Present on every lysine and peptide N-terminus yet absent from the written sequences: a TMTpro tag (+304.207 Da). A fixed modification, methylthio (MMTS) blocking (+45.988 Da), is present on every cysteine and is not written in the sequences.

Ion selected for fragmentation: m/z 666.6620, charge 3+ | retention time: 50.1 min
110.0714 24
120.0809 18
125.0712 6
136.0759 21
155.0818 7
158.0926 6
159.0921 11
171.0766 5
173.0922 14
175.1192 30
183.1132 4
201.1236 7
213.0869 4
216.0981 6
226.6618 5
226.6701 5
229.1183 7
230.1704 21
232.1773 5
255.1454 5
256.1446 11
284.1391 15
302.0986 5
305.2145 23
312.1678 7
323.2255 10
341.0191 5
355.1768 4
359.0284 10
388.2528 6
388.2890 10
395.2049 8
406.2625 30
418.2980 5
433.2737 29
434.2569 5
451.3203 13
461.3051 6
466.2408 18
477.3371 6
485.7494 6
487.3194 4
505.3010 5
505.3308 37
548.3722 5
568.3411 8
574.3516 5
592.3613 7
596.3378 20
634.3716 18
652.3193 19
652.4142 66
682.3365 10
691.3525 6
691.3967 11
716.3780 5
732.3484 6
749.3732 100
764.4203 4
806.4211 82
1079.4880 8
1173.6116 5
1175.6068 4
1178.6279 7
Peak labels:
175.1192,y1 +R
395.2049,y3 +GY
466.2408,y4 +A
652.3193,y5 +W
749.3732,y6 +P
1079.4880,y9 +NTD
406.2625,b1 +T
505.3308,b2 +V
634.3716,b3 +E
691.3967,b4 +G
806.4211,b5 +D
158.0926,y1-NH3
732.3484,y6-NH3
487.3194,b2-H2O
477.3371,a2
201.1236,VE-CO internal
213.0869,DP internal
216.0981,NT internal
229.1183,VE internal
256.1446,PW-CO internal
284.1391,PW internal
302.0986,EGD internal
355.1768,PWA internal
136.0759,Y immonium
159.0921,W immonium
305.2145,whole tag
Ranked matches: {"TVEGDINTDPWAGYR": "almost certain, 99%"}
Calculated mass: 1996.9815 Da
Mass error: -8.7 ppm
Explained intensity: 56%
Protein match: Methionine aminopeptidase 1 (METAP1, P53582)
Taxon: Homo sapiens
Measured neutral mass: 1996.964 Da
Peptide ends: one end was not made by the enzyme
Residues the ladder does not order: N7-D9, G13-Y14

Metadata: Taxonomy: Homo sapiens. For digestion, trypsin was used. Instrument: Orbitrap Exploris 480 (fragmentation by HCD).